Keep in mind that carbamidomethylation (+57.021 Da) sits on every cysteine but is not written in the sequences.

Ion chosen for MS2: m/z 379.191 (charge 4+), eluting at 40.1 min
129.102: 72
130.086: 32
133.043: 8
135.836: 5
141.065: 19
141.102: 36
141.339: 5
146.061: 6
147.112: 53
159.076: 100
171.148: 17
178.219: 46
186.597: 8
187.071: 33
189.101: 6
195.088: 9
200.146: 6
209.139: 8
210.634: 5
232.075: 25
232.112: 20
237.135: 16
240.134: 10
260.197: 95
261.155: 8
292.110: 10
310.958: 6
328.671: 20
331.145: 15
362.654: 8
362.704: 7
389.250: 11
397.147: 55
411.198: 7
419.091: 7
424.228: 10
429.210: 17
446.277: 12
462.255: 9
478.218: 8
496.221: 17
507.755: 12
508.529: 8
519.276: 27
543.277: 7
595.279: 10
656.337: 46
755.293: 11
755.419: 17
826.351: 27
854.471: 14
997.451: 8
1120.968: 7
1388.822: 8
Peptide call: DAK[+114.0429]ACVVHGSDLK
Reliability: 0.99
Chemical formula: C62H104N20O22S
Theoretical neutral mass: 1512.7355 Da
Share of listed intensity explained: 64%
Cleavages seen: 9 of 12
Precursor neutral mass: 1512.735 Da
Ion assignments: 129.102 y1-H2O | 130.086 y1-NH3 | 133.043 imm. C(cam) | 147.112 y1 | 159.076 a2 | 187.071 b2 | 195.088 internal HG | 209.139 internal VH-CO | 232.075 internal AC | 237.135 internal VH | 260.197 y2 | 328.671 y6^2 | 331.145 internal ACV | 397.147 internal HGSD | 411.198 b3-H2O | 429.210 b3 | 462.255 y4 | 507.755 y9^2 | 519.276 y5 | 543.277 y10^2 | 656.337 y6 | 854.471 y8

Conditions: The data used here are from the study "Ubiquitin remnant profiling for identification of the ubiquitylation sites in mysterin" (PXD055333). Species sampled: Homo sapiens. Conditions of this sample: strain: HEK293T; material: cells; extract: K-ε-GG ubiquitin remnant peptide enrichment. The proteins underwent trypsin digestion. Fragmentation was carried out by HCD, with Orbitrap Fusion Lumos as the instrument.